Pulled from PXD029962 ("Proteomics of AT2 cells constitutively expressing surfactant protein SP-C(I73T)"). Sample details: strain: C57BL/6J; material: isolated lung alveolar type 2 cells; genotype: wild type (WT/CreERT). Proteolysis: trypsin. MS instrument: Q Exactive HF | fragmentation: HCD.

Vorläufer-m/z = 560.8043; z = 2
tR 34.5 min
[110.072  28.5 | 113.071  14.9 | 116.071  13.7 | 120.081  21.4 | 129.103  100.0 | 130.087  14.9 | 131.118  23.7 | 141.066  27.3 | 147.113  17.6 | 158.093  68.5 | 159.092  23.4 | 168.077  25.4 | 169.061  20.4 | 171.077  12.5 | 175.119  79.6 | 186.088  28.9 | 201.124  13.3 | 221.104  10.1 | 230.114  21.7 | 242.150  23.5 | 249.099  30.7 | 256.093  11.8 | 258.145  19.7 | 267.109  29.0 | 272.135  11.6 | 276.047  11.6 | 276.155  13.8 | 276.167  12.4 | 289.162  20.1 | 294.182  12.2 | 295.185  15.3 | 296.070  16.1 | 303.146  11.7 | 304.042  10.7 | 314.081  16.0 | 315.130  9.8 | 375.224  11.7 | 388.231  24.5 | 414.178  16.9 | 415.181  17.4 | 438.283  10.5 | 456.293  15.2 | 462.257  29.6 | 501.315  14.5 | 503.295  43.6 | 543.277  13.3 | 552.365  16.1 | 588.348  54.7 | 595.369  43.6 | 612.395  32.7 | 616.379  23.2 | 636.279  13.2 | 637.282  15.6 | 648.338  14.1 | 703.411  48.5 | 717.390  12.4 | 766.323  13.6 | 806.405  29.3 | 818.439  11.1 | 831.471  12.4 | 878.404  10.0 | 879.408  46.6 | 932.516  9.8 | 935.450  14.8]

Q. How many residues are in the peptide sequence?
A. Length: 11 residues.

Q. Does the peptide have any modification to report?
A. The answer is no.

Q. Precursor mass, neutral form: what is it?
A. Using (m/z − 1.00728) × 2, the mass is 1119.594 Da.

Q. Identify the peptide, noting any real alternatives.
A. TSTQSLGLTGR (confidence 0.99)

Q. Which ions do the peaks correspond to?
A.
y1: 175.119
y1-NH3: 158.093
y7: 703.411
y5: 503.295
y6: 616.379
SLG internal: 258.145
b2-H2O: 171.077
y8: 831.471
y9: 932.516
Likely also present: NAEGTWSVEK (2+), giving y1 147.113, b2 186.088, y2 276.155, b3 315.130, y3 375.224, y4 462.257, y5 648.338, y7 806.405, y8 935.450